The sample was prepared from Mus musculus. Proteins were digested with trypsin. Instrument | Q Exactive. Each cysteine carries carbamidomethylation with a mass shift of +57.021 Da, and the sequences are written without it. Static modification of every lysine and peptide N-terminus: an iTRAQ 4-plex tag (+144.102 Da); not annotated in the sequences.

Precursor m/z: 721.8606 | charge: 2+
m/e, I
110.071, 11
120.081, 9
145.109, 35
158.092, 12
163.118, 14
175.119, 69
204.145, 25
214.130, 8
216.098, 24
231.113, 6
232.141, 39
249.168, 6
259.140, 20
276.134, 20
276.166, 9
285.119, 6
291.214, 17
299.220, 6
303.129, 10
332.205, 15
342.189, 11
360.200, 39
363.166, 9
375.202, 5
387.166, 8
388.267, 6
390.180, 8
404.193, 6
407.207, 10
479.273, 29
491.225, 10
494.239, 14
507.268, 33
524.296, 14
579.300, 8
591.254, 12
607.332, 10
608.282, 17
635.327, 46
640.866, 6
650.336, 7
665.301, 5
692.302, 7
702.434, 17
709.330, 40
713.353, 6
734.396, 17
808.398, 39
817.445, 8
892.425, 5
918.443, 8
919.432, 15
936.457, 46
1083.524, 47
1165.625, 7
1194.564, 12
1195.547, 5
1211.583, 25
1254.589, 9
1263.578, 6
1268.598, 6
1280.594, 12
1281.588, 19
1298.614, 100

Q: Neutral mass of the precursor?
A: It is 1441.707 Da, since (m/z − 1.00728) × 2 gives that value.

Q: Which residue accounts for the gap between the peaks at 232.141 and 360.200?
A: Difference 128.059, in line with glutamine (Q) (residue mass 128.059).

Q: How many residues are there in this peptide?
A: It has 11 residues.

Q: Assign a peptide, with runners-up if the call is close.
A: SQFQVTNSMTR 99%

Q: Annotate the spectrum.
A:
mz,ion
175.119,y1
276.166,y2
407.207,y3
494.239,y4
608.282,y5
709.330,y6
808.398,y7
936.457,y8
1083.524,y9
1211.583,y10
232.141,b1
360.200,b2
507.268,b3
635.327,b4
734.396,b5
1268.598,b10
158.092,y1-NH3
259.140,y2-NH3
390.180,y3-NH3
591.254,y5-NH3
692.302,y6-NH3
918.443,y8-H2O
919.432,y8-NH3
1194.564,y10-NH3
342.189,b2-H2O
204.145,a1
332.205,a2
479.273,a3
607.332,a4
713.353,prec-NH3++
216.098,internal-TN
276.134,internal-QF
285.119,internal-TNS-H2O
303.129,internal-TNS
375.202,internal-FQV
404.193,internal-QFQ
120.081,immonium F
145.109,tag ion

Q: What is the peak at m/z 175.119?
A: The annotation at m/z 175.119 is y1, which stands for the last residue (R), charge 1+.

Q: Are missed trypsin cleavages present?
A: Count: 0.

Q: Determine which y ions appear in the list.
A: y1, y2, y3, y4, y5, y6, y7, y8, y9 and y10.